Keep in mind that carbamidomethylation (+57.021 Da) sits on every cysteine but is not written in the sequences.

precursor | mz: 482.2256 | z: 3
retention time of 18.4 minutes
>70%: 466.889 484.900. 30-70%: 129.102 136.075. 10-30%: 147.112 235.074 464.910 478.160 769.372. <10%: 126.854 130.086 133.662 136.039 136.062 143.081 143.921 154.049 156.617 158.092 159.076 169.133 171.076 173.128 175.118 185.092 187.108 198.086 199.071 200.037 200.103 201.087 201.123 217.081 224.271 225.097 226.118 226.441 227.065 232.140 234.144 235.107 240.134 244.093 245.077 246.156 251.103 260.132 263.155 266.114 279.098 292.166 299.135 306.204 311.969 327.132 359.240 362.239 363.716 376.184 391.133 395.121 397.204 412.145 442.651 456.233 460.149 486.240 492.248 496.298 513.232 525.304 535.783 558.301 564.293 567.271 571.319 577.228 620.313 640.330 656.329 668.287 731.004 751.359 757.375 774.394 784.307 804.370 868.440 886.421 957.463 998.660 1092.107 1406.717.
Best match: SM[Oxidation]QDVVEDYKSK (prob. 0.99)
Precursor mass error: -0.1 ppm
Explained intensity: 30%
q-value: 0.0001
Protein: Keratin, type II cytoskeletal 1b (KRT77, Q7Z794)
Location: 242-253
Species: Homo sapiens
Order not fixed by the main ion series: S1-M2, Q3-D4
Peak annotations:
129.102: y1-H2O
130.086: y1-NH3
136.075: imm. Y
147.112: y1
171.076: b2-CH4SO
234.144: y2
235.074: b2
263.155: y4++
299.135: b3-CH4SO
362.239: y3
376.184: y6-H2O++
460.149: b4-H2O
478.160: b4
513.232: b5-CH4SO
525.304: y4
577.228: b5
640.330: y5
751.359: y6-H2O
769.372: y6
868.440: y7

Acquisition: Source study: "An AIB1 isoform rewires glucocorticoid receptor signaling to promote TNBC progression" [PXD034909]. The sample material stems from Homo sapiens. The sample: strain: HEK-293T; material: cells; genotype: transient overexpression of murine AIB1 exon 5 skipped isoform (AIB1∆5); time: 24 h after transfection; treatment: pull-down with anti-AIB1 antibody; extract: AIB1 immunoprecipitate. The protein sample was treated with trypsin for digestion. Fragmentation was carried out by HCD, with Orbitrap Fusion Lumos as the instrument.